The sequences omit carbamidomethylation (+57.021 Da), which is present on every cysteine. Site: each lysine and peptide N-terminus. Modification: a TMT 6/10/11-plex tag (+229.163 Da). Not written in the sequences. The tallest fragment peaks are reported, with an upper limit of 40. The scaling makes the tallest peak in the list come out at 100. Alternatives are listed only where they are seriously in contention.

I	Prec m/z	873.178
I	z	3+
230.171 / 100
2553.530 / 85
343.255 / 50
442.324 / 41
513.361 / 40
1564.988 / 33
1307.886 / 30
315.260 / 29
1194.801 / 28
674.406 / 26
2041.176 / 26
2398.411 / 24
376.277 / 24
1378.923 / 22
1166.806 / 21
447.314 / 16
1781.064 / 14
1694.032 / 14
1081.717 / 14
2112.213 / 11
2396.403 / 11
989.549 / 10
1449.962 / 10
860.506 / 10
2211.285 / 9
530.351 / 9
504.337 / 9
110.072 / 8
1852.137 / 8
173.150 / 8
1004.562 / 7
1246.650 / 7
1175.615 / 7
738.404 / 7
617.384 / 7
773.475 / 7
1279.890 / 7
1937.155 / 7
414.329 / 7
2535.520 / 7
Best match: IVAPGKGILAADESVGSM[Oxidation]AK
Match probability: 99%
Not ruled out: nothing close
Theoretical neutral mass: 2616.5129 Da; Explained intensity: 81%; Bonds covered: 16 of 19; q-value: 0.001; Protein's organism: Homo sapiens; Precursor neutral mass: 2616.512 Da
Ion assignments: 230.171 -> tag ion | 315.260 -> a1 | 343.255 -> b1 | 376.277 -> y1 | 414.329 -> a2 | 442.324 -> b2 | 447.314 -> y2 | 504.337 -> b6-NH3 2+ | 513.361 -> b3 | 530.351 -> y3-CH4SO | 617.384 -> y4-CH4SO | 674.406 -> y5-CH4SO | 738.404 -> y5 | 773.475 -> y6-CH4SO | 860.506 -> y7-CH4SO | 989.549 -> y8-CH4SO | 1004.562 -> y16 2+ | 1081.717 -> b7 | 1166.806 -> a8 | 1175.615 -> y10-CH4SO | 1194.801 -> b8 | 1246.650 -> y11-CH4SO | 1279.890 -> a9 | 1307.886 -> b9 | 1378.923 -> b10 | 1449.962 -> b11 | 1564.988 -> b12 | 1694.032 -> b13 | 1781.064 -> b14 | 1937.155 -> b16 | 2041.176 -> y17-CH4SO | 2112.213 -> y18-CH4SO | 2211.285 -> y19-CH4SO

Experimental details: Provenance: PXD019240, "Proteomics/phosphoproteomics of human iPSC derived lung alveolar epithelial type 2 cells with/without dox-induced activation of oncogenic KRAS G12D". The sample was prepared from Homo sapiens. Digestion enzyme: trypsin. Analysis was carried out on Q Exactive HF-X. Fragments with a clear isotope pattern were recalculated as singly charged ions.